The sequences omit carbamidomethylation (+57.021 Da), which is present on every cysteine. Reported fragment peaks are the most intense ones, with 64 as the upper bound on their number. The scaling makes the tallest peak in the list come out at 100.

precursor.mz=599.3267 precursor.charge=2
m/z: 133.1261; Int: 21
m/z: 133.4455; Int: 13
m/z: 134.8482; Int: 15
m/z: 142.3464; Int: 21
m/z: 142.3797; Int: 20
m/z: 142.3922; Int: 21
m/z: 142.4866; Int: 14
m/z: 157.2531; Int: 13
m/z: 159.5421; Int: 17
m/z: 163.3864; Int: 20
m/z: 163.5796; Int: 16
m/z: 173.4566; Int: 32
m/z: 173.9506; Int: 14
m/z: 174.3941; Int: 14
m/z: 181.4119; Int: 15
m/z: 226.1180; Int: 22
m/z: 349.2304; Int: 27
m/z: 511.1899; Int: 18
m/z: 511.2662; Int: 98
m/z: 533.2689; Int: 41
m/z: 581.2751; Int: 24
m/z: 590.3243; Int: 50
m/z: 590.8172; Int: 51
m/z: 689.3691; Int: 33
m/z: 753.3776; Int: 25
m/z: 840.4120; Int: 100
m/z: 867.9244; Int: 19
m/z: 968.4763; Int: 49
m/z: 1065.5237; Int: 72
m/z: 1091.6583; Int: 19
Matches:
#1 K(+4)PQSSSTEPAR(+6) [99%]
Modified residues: a SILAC label on K1 and a heavy SILAC label on R11 | Error: -0.5 ppm | Explained intensity: 48% | Protein's organism: Homo sapiens | Observed mass: 1196.639 Da | Residues the ladder does not order: S5-E8, P9-R11
Explained peaks:
m/z: 133.1261; Int: 21 = unassigned
m/z: 133.4455; Int: 13 = unassigned
m/z: 134.8482; Int: 15 = unassigned
m/z: 142.3464; Int: 21 = unassigned
m/z: 142.3797; Int: 20 = unassigned
m/z: 142.3922; Int: 21 = unassigned
m/z: 142.4866; Int: 14 = unassigned
m/z: 157.2531; Int: 13 = unassigned
m/z: 159.5421; Int: 17 = unassigned
m/z: 163.3864; Int: 20 = unassigned
m/z: 163.5796; Int: 16 = unassigned
m/z: 173.4566; Int: 32 = unassigned
m/z: 173.9506; Int: 14 = unassigned
m/z: 174.3941; Int: 14 = unassigned
m/z: 181.4119; Int: 15 = unassigned
m/z: 226.1180; Int: 22 = int PQ
m/z: 349.2304; Int: 27 = y(3)
m/z: 511.1899; Int: 18 = unassigned
m/z: 511.2662; Int: 98 = unassigned
m/z: 533.2689; Int: 41 = y(10)²⁺
m/z: 581.2751; Int: 24 = unassigned
m/z: 590.3243; Int: 50 = p-H2O²⁺
m/z: 590.8172; Int: 51 = p-NH3²⁺
m/z: 689.3691; Int: 33 = unassigned
m/z: 753.3776; Int: 25 = y(7)
m/z: 840.4120; Int: 100 = y(8)
m/z: 867.9244; Int: 19 = unassigned
m/z: 968.4763; Int: 49 = y(9)
m/z: 1065.5237; Int: 72 = y(10)
m/z: 1091.6583; Int: 19 = unassigned

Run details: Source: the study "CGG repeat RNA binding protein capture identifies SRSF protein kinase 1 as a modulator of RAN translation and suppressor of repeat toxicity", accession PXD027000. Sample species: Homo sapiens. The sample: strain: HEK293T; material: cells; extract: FLAG pull-down of PP7-tagged RNA. Peptides were produced with trypsin as the protease. Fragment spectra were generated by HCD and measured on Orbitrap Fusion.